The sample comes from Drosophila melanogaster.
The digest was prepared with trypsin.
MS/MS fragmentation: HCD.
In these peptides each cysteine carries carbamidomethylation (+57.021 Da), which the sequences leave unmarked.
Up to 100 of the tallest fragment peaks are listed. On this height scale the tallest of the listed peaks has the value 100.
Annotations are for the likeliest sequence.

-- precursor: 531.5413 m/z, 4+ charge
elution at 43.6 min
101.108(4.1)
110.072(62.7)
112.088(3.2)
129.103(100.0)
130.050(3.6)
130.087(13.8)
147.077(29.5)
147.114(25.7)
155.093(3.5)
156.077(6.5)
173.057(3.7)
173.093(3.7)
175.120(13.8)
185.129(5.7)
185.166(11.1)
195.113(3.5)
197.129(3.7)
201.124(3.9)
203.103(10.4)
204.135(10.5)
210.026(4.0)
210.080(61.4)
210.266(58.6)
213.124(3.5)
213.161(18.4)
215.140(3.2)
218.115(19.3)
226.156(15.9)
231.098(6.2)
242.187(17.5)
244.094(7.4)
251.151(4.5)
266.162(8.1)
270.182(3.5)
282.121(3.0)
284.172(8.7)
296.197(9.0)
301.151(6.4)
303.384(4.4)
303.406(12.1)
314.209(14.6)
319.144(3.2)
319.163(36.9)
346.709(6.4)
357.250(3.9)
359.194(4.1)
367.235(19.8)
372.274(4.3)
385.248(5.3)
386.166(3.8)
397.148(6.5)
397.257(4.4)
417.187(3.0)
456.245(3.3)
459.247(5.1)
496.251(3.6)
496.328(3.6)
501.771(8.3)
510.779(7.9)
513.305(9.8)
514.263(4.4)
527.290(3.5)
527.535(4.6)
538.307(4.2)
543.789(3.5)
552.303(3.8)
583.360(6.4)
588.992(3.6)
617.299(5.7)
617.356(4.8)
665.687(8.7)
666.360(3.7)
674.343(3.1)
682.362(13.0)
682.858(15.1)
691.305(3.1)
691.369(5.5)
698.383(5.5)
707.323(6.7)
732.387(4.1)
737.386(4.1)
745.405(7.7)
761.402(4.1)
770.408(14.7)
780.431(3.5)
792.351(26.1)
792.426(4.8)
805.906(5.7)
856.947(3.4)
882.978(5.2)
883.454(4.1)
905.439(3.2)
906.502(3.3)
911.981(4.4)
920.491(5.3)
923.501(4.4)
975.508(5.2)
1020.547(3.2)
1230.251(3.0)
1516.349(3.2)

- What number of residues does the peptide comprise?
  Residue count: 18.

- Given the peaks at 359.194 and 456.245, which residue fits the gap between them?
  Between the peaks lies a gap of 97.051, matching proline (P), for which the residue mass is 97.053.

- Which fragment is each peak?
  147.114 y1 +K
284.172 y2 +H
397.257 y3 +L
496.328 y4 +V
583.360 y5 +S
698.383 y6 +D
923.501 y8 +PQ
1020.547 y9 +P
510.779 y9²⁺
770.408 y13²⁺
882.978 y15²⁺ +PK
588.992 y15³⁺
665.687 y17³⁺ +TE
359.194 b3 +KTE
456.245 b4 +P
552.303 b9²⁺
514.263 b13³⁺
920.491 b16²⁺ +SVL
129.103 y1-H2O
130.087 y1-NH3
266.162 y2-H2O
501.771 y9-H2O²⁺
761.402 y13-H2O²⁺
213.124 b2-NH3
792.426 b7-H2O
543.789 b9-NH3²⁺
805.906 b14-NH3²⁺
911.981 b16-NH3²⁺
101.108 a1
527.290 p-NH3⁴⁺
110.072 imm. H
112.088 imm. R-NH3

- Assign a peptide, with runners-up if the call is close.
  1. KTEPKPERHPPQDSVLHK: 99%

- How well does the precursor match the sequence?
  Using the theoretical m/z of 531.5394, one obtains an error of +3.6 ppm.